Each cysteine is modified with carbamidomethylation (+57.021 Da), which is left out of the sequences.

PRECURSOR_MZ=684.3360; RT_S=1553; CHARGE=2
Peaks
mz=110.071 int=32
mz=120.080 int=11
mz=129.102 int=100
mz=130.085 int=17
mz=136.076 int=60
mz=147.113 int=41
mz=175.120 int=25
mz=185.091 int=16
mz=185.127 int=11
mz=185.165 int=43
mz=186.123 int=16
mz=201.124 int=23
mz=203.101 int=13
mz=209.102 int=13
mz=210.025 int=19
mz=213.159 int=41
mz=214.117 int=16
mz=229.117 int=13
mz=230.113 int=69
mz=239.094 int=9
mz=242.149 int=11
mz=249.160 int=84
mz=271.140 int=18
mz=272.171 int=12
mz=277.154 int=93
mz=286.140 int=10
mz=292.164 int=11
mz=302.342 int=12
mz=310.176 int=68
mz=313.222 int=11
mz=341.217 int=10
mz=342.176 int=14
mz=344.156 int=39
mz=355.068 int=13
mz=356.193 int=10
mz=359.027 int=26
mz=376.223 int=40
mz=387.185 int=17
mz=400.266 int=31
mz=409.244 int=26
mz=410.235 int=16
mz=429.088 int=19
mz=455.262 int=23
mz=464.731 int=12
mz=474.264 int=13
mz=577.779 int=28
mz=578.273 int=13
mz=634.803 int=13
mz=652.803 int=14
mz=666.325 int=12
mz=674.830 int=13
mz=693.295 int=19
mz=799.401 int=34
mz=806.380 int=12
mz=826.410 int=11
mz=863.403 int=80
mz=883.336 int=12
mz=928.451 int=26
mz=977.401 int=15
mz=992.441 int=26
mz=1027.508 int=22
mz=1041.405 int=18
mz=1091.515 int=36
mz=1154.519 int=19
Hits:
#1 YIVEGANM[Oxidation]PTTR (99%)
Mods: oxidation on M8 | Precursor error: +1.7 ppm | Cleavages seen: 6 of 11 | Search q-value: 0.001
Peak identities: y1 +R 175.120, y4 +PTT 474.264, y7 +ANM[Oxidation] 806.380, y8 +G 863.403, y9 +E 992.441, y10 +V 1091.515, b2 +YI 277.154, b3 +V 376.223, y8-CH4SO 799.401, y9-CH4SO 928.451, y10-CH4SO 1027.508, a2 249.160, int VEG 286.140, imm. Y 136.076

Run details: Enzyme used for proteolysis: trypsin.